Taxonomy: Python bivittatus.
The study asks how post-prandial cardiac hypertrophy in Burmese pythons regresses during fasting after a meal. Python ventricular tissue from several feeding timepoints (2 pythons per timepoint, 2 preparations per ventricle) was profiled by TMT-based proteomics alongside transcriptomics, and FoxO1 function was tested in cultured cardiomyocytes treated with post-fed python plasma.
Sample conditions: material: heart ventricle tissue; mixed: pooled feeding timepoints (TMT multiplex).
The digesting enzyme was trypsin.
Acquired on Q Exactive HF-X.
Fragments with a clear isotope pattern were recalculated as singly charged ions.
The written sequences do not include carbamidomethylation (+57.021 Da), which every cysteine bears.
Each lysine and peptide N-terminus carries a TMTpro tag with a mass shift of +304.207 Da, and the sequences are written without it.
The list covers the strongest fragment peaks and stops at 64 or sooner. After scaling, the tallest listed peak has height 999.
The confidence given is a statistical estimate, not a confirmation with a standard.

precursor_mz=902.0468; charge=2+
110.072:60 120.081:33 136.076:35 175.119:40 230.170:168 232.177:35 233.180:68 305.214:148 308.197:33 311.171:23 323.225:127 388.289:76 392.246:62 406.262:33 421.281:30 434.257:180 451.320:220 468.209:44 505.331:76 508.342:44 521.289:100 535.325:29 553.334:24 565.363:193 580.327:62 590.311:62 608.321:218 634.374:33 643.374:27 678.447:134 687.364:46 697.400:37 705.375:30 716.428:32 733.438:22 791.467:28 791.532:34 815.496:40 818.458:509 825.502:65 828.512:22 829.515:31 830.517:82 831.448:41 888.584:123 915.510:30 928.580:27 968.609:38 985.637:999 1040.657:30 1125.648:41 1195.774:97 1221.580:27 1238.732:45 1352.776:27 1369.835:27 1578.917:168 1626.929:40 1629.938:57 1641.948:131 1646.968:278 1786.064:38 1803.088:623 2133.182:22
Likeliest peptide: ESSPLPPLLNK
Probability correct: 99%
Mods: only the fixed ones
Mass error: -0.5 ppm
Explained intensity: 65%
Taxon: Python bivittatus
Precursor neutral mass: 1802.079 Da
Order not shown by the fragments: none
What each peak is: {"whole tag": 305.21, "PLP internal": 308.20, "a1": 406.26, "LPPL internal": 421.28, "b1": 434.26, "y1": 451.32, "b2": 521.29, "PPLLN internal": 535.33, "y2": 565.36, "a3": 580.33, "b3-H2O": 590.31, "b3": 608.32, "y3": 678.45, "b4-H2O": 687.36, "b4": 705.38, "y4": 791.53, "b5": 818.46, "y5": 888.58, "b6": 915.51, "y6-NH3": 968.61, "y6": 985.64, "b8": 1125.65, "y8": 1195.77, "b9": 1238.73, "b10": 1352.78, "y10": 1369.84, "p": 1803.09}